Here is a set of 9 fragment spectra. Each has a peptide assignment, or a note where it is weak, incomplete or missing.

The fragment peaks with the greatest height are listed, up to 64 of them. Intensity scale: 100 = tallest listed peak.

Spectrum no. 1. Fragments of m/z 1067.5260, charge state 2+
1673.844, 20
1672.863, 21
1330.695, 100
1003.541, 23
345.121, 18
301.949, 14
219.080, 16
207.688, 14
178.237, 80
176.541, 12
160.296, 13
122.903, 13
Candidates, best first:
1) M[+15.9949]AGSVENVNNVLDSLLESAR: tentative
What each peak is: b2 219.080, b4-H2O 345.121, y9 1003.541, y12 1330.695, y15 1672.863

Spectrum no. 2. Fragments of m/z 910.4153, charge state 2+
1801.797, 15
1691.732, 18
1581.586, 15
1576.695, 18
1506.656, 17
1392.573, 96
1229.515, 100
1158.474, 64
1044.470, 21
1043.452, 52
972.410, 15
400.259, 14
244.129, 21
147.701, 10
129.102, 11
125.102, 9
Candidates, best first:
1) KDALYADAMEYASESR: fairly confident
Stretches of unproven order: A3-L4, M9-R16
What each peak is: b2 244.129, y8 972.410, y9 1043.452, y10 1158.474, y11 1229.515, y12 1392.573, y14 1576.695, y15 1691.732

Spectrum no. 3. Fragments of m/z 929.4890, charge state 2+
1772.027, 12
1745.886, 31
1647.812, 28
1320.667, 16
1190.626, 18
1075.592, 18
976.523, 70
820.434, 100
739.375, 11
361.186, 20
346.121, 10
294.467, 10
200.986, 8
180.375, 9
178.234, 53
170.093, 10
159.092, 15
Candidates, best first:
1) LPGTGLEDVGVPGQSYLR: fairly confident
Source protein: Negative elongation factor B (LOC113504393, A0A7E5WP48); Protein positions: 7-24; Species: Trichoplusia ni; Stretches of unproven order: L1-P2, G3-E7, G10-V11, P12-Q14, S15-R18
What each peak is: y7 820.434, y9 976.523, y10 1075.592, y11 1190.626, b14 1320.667, y16 1647.812

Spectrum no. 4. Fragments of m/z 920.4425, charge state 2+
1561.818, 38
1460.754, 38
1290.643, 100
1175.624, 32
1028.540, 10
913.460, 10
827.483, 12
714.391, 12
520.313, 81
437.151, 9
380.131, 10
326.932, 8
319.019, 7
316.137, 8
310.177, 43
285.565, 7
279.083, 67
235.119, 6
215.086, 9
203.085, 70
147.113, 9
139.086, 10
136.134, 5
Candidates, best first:
1) MM[+15.9949]TGIDFNSIGHPIYK: tentative
2) M[+15.9949]MTGIDFNSIGHPIYK: tentative
The peaks do not settle the modification site.
Source protein: Myb-binding protein 1A-like protein (LOC113502868, A0A7E5WJ99); Protein positions: 241-256; Species: Trichoplusia ni
What each peak is, assuming the first: y1 147.113, b2-CH4SO 215.086, int(HP) 235.119, b2 279.083, y2 310.177, b3 380.131, b4 437.151, y4 520.313, y6 714.391, y7 827.483, y9 1028.540, y10 1175.624, y11 1290.643, y13 1460.754, y14 1561.818

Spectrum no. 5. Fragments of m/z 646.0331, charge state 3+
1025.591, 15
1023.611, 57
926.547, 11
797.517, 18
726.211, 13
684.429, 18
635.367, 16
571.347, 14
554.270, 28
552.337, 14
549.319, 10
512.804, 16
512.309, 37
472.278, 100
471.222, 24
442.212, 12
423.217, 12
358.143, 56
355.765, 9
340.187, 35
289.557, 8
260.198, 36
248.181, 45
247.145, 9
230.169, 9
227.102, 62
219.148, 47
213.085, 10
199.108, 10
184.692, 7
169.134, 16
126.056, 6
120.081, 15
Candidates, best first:
1) FVPVPEMIPELIVPDLK: confident
Source protein: 39S ribosomal protein L41, mitochondrial (LOC113508896, A0A7E5X3U1); Protein positions: 71-87; Species: Trichoplusia ni; Stretches of unproven order: F1-V2, P3-I8, P9-E10, P14-D15, L16-K17
What each peak is: F immonium 120.081, int(PE-CO) 199.108, int(PD) 213.085, a2 219.148, int(PE) 227.102, b2 247.145, y2 260.198, int(IPE) 340.187, int(PEM) 358.143, y4 472.278, y9^2+ 512.309, int(PELIV) 552.337, int(PVPEM) 554.270, y5 571.347, y6 684.429, y7 797.517, y9 1023.611

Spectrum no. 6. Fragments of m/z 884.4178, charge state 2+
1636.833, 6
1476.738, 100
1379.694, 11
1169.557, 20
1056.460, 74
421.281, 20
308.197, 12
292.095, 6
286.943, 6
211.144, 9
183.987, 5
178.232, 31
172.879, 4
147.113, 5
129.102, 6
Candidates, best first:
1) SGM[+15.9949]PPIIPNYDTSMTK: fairly confident
Source protein: Leukotriene A-4 hydrolase isoform X1 (LOC113504874, A0A7E5WQX7); Protein positions: 493-508; Species: Trichoplusia ni; Stretches of unproven order: S1-M3, P5-I6, P8-T15
What each peak is: y1-H2O 129.102, y1 147.113, int(PI) 211.144, b3 292.095, int(PPI) 308.197, int(PPII) 421.281, y9 1056.460, y10 1169.557, y12 1379.694, y13 1476.738

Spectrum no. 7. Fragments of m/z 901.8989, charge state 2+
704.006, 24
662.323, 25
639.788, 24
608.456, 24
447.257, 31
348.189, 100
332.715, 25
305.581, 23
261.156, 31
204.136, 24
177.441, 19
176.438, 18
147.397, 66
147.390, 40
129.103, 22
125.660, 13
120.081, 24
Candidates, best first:
1) KFMEYSSSSSYASSNK: tentative
What each peak is: F immonium 120.081, y1-H2O 129.103, y2 261.156, y3 348.189

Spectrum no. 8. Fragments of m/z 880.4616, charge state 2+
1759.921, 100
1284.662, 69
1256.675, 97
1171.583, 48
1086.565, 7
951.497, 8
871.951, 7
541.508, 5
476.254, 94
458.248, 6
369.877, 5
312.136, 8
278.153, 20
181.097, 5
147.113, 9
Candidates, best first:
1) NDRPGGLLQYGIPTMK: fairly confident
Stretches of unproven order: N1-Q9, Y10-G11, P13-T14
What each peak is: y1 147.113, y2 278.153, y4-H2O 458.248, y4 476.254, parent-NH3^2+ 871.951, b9 951.497, b11 1171.583, a12 1256.675, b12 1284.662, parent 1759.921

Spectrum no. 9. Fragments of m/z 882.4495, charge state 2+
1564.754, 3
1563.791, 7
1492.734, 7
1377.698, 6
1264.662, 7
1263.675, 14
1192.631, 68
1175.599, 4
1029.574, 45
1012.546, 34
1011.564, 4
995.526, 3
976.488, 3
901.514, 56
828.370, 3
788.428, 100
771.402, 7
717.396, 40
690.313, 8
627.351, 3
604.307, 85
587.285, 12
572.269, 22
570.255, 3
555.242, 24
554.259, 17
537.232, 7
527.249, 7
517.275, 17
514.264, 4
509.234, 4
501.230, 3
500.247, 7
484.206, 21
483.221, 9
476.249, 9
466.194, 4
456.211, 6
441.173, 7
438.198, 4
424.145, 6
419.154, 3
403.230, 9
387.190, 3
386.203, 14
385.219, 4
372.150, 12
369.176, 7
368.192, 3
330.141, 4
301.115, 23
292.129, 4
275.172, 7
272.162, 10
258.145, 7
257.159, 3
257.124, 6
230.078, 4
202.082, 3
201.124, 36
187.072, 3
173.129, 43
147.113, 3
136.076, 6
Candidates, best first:
1) SLADNAYQIAISNQQK: confident
Source protein: Ubiquitin conjugation factor E4 B (LOC113507644, A0A7E5X0Y2); Protein positions: 1145-1160; Species: Trichoplusia ni; Stretches of unproven order: S1-L2
What each peak is: Y immonium 136.076, y1 147.113, a2 173.129, int(AD) 187.072, b2 201.124, int(SN) 202.082, int(DN) 230.078, int(QQ) 257.124, y2-H2O 257.159, y2-NH3 258.145, b3 272.162, y2 275.172, int(YQ) 292.129, int(ADN) 301.115, int(SNQ) 330.141, b4-H2O 369.176, int(ADNA) 372.150, y3-H2O 385.219, y3-NH3 386.203, b4 387.190, y3 403.230, int(AYQI) 476.249, b5-H2O 483.221, b5-NH3 484.206, y4-NH3 500.247, b5 501.230, y4 517.275, b6-H2O 554.259, b6-NH3 555.242, b6 572.269, y5-NH3 587.285, y5 604.307, y6 717.396, y7-NH3 771.402, y7 788.428, y8 901.514, b9 976.488, y9-H2O 1011.564, y9-NH3 1012.546, y9 1029.574, y10-NH3 1175.599, y10 1192.631, y11 1263.675, y12 1377.698, y13 1492.734, y14 1563.791

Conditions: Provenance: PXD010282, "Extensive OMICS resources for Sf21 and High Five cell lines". Organisms in this study: Spodoptera frugiperda and Trichoplusia ni. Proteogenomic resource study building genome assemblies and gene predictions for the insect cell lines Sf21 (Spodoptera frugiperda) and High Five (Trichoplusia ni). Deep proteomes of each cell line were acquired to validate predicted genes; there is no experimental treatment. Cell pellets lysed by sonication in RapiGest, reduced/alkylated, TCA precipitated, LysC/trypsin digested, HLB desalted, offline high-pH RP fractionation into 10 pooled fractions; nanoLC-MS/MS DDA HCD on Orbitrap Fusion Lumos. The proteins had been digested by trypsin. Charge deconvolution was applied to those fragments whose charge was readable.